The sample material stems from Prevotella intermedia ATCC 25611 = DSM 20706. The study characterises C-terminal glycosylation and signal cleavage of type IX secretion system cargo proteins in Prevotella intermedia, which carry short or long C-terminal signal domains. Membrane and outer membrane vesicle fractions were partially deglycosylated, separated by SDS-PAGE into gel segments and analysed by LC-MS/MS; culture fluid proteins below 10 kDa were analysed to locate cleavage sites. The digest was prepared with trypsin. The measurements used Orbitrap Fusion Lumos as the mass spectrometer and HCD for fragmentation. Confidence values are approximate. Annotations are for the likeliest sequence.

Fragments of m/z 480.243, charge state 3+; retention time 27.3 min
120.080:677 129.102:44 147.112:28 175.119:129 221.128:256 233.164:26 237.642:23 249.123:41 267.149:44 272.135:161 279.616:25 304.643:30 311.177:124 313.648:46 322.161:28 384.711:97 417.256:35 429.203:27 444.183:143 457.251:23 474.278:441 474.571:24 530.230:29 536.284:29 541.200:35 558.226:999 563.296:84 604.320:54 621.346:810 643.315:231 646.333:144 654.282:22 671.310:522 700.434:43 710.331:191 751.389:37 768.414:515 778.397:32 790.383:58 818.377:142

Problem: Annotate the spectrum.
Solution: {"y1 +R": 175.12, "y3 +NK": 417.26, "y4 +G": 474.28, "y4^2+": 237.64, "y5 +F": 621.35, "y5^2+": 311.18, "y6 +F": 768.41, "y6^2+": 384.71, "b2 +RD": 272.14, "b4 +GD": 444.18, "b5 +N": 558.23, "b5^2+": 279.62, "b6 +I": 671.31, "b7 +F": 818.38, "y4-17": 457.25, "y5-17": 604.32, "y6-17": 751.39, "b5-17": 541.20, "b6-17": 654.28, "a5": 530.23, "a6": 643.32, "a7": 790.38, "precursor-17^3+": 474.57, "Imm-F": 120.08}

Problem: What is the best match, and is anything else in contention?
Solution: RDGDNIFFGNKR, secure, 99%

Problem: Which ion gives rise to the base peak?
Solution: For m/z 558.226, the assignment is b5: the first 5 residues (RDGDN), charge 1+.

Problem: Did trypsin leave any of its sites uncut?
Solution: The chain stayed uncut after R1 and K11, which makes 2.

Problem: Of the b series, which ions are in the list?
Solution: b2, b4, b5, b6 and b7.